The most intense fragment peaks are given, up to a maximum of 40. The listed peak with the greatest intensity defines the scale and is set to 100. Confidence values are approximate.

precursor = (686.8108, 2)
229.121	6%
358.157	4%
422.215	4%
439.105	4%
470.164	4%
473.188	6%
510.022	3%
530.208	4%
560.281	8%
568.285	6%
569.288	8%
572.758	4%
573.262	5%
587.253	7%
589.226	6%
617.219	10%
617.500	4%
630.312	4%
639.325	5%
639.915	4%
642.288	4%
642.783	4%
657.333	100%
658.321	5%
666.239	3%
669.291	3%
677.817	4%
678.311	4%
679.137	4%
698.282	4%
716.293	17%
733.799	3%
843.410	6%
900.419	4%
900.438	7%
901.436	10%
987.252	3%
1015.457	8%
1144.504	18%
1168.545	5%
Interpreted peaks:
m/z 560.281: y5
m/z 657.333: y6
m/z 843.410: y7
m/z 422.215: y7 2+
m/z 900.438: y8
m/z 1015.457: y9
m/z 1144.504: y10
m/z 572.758: y10 2+
m/z 229.121: b2
m/z 358.157: b3
m/z 473.188: b4
m/z 530.208: b5
m/z 716.293: b6
m/z 1168.545: b10
m/z 642.288: b11 2+
m/z 639.325: y6-H2O
m/z 698.282: b6-H2O
m/z 677.817: precursor-H2O 2+
m/z 568.285: internal PRQAD
m/z 573.262: y10 2+ M+1
First choice: VEEDGWPRQADA, probability 0.99
Chemical formula: C58H85N17O22
Calculated mass: 1371.6055 Da
Backbone bonds with an ion: 8 of 11
Order taken from the database: V1-E2, R8-A10

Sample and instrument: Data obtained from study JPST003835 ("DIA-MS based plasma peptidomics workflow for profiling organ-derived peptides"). Biological source: Mus musculus. Conditions of this sample: material: liver; extract: endogenous peptide extract. No protease was added before measurement. Spectrometer: timsTOF HT.